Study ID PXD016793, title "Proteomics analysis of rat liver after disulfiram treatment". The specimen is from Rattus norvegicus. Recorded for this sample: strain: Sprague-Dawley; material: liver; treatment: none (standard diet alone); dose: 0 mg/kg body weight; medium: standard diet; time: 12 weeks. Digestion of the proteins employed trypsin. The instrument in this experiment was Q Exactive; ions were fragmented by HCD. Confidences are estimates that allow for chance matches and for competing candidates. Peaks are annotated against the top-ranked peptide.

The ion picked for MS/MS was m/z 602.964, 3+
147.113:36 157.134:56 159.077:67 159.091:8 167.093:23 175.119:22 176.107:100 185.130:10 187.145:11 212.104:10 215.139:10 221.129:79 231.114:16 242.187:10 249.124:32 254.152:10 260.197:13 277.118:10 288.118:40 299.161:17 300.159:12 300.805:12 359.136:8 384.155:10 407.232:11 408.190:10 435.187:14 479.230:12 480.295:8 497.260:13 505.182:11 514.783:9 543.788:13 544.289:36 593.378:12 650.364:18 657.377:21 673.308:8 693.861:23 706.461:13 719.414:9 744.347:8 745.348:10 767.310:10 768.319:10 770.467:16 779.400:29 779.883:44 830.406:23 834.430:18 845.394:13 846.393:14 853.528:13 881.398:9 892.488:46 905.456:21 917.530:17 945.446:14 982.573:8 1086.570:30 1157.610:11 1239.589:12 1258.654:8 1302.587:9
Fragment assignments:
y1 175.119
y6 650.364
y7 779.400
y8 892.488
y9 1086.570
y9 2+ 543.788
y10 1157.610
y11 1258.654
y13 2+ 693.861
y15 2+ 779.883
y16 2+ 830.406
b2 249.124
b2-H2O 231.114
a2 221.129
internal ETG 288.118
Peptide call: FTGDGATAH(+57.02)LETGGFIR
Confidence: 0.90
Modifications: carbamidomethylation on H9
Intensity explained: 34%
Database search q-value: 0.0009